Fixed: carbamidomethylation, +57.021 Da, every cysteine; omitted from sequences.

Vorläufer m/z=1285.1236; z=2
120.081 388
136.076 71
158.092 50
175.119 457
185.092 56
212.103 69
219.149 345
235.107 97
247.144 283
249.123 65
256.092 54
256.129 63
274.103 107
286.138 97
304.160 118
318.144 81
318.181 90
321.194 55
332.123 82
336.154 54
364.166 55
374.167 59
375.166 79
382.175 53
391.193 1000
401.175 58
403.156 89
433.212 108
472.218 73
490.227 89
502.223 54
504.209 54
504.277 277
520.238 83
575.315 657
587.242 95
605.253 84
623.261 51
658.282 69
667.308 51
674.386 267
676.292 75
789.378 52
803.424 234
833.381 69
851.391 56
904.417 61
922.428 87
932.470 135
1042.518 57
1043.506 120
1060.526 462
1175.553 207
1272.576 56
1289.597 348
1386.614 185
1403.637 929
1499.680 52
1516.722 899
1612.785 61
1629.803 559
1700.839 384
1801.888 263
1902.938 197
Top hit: FVADSFTTALLNNDQEEVAISER
Match confidence: confident
Elemental formula: C111H173N29O41
Calculated mass: 2568.2344 Da
Mass error: -0.7 ppm
Intensity explained: 86%
Backbone bonds with an ion: 21 of 22
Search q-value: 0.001
From protein: Lamin-C (LOC118270530, A0A2H1V9Y5)
Measured neutral mass: 2568.233 Da
Cleavage: one end was not made by the enzyme
Order not shown by the fragments: F1-V2
Identified fragments:
120.081 388 "F immonium"
136.076 71 "?"
158.092 50 "y1-NH3+"
175.119 457 "y1+"
185.092 56 "?"
212.103 69 "?"
219.149 345 "a2+"
235.107 97 "internal SF"
247.144 283 "b2+"
249.123 65 "internal FT"
256.092 54 "internal ADS-H2O"
256.129 63 "?"
274.103 107 "internal ADS"
286.138 97 "internal VAD"
304.160 118 "y2+"
318.144 81 "internal SFT-H2O"
318.181 90 "b3+"
321.194 55 "?"
332.123 82 "?"
336.154 54 "internal SFT"
364.166 55 "?"
374.167 59 "y3-NH3+"
375.166 79 "?"
382.175 53 "?"
391.193 1000 "y3+"
401.175 58 "?"
403.156 89 "?"
433.212 108 "b4+"
472.218 73 "?"
490.227 89 "?"
502.223 54 "?"
504.209 54 "?"
504.277 277 "y4+"
520.238 83 "b5+"
575.315 657 "y5+"
587.242 95 "?"
605.253 84 "?"
623.261 51 "?"
658.282 69 "?"
667.308 51 "b6+"
674.386 267 "y6+"
676.292 75 "?"
789.378 52 "?"
803.424 234 "y7+"
833.381 69 "?"
851.391 56 "b8-H2O+"
904.417 61 "?"
922.428 87 "b9-H2O+"
932.470 135 "y8+"
1042.518 57 "y9-H2O+"
1043.506 120 "y9-NH3+"
1060.526 462 "y9+"
1175.553 207 "y10+"
1272.576 56 "y11-NH3+"
1289.597 348 "y11+"
1386.614 185 "y12-NH3+"
1403.637 929 "y12+"
1499.680 52 "?"
1516.722 899 "y13+"
1612.785 61 "y14-NH3+"
1629.803 559 "y14+"
1700.839 384 "y15+"
1801.888 263 "y16+"
1902.938 197 "y17+"

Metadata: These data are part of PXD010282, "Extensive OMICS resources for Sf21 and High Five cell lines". Organisms in this study: Spodoptera frugiperda and Trichoplusia ni. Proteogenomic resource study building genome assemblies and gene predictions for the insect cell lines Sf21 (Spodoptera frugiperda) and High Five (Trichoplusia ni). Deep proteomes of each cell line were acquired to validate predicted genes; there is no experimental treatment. Conditions of this sample: strain: Sf21; material: cells; extract: tryptic peptides, high pH reversed-phase prefractionated; method: MaxQuant Andromeda peak list, HCD FTMS. enzyme=trypsin. Note that fragments of known charge are reported as if singly charged.